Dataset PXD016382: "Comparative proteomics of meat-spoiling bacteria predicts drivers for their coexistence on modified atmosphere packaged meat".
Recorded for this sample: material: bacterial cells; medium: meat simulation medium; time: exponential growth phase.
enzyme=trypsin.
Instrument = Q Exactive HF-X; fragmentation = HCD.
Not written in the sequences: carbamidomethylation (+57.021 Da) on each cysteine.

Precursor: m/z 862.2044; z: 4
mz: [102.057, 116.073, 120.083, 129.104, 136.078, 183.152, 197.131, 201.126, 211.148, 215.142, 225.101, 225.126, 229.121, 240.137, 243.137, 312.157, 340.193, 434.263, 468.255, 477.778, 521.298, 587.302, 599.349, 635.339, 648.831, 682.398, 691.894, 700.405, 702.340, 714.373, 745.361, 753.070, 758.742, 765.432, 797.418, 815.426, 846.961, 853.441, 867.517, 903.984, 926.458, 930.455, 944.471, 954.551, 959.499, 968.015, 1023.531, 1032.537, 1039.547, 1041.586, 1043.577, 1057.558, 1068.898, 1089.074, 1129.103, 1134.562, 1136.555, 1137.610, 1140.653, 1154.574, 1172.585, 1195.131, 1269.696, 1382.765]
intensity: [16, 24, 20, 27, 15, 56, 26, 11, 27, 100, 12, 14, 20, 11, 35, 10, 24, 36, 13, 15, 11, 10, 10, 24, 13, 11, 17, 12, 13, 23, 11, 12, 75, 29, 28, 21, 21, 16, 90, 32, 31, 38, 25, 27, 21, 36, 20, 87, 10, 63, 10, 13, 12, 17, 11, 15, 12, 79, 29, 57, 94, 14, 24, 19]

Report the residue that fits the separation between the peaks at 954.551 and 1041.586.
For a gap of 87.035, the match is serine (S), with residue mass 87.032.

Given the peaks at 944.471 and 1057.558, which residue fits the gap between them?
The spacing of 113.087 matches leucine or isoleucine (L/I), whose residue mass is 113.084.

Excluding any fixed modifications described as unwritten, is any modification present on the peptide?
No modifications to list.

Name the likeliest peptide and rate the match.
EISEKLDELDPIEQNYFLEVSSPGAERPLK
Match probability: 99%

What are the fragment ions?
102.057  a1+
120.083  imm F
129.104  y1-H2O+
136.078  imm Y
183.152  int PI-CO
201.126  int IS
211.148  int PI
215.142  a2+
225.126  b2-H2O+
229.121  int LD
243.137  b2+
312.157  b3-H2O+
340.193  int PIE
434.263  y8++
468.255  int PIEQ
477.778  y9++
521.298  y10++
691.894  y13++
700.405  b6+
745.361  int PIEQNY
758.742  y20+++
765.432  y14++
797.418  b7-H2O+
815.426  b7+
846.961  y15++
867.517  y8+
903.984  y16++
926.458  b8-H2O+
944.471  b8+
954.551  y9+
959.499  y17-NH3++
968.015  y17++
1023.531  y18-H2O++
1032.537  y18++
1039.547  y27+++
1041.586  y10+
1057.558  b9+
1089.074  y19++
1129.103  y20-NH3++
1137.610  y20++
1140.653  y11+
1154.574  b10-H2O+
1172.585  b10+
1195.131  y21++
1269.696  y12+

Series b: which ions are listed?
b2, b6, b7, b8, b9 and b10.

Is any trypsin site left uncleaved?
1 altogether: after K5.

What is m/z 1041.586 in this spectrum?
m/z: 1041.586 | Ion: y10+ | Description: the last 10 residues (SSPGAERPLK), charge 1+

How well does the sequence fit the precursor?
Using the theoretical m/z of 862.1898, one obtains an error of +16.9 ppm.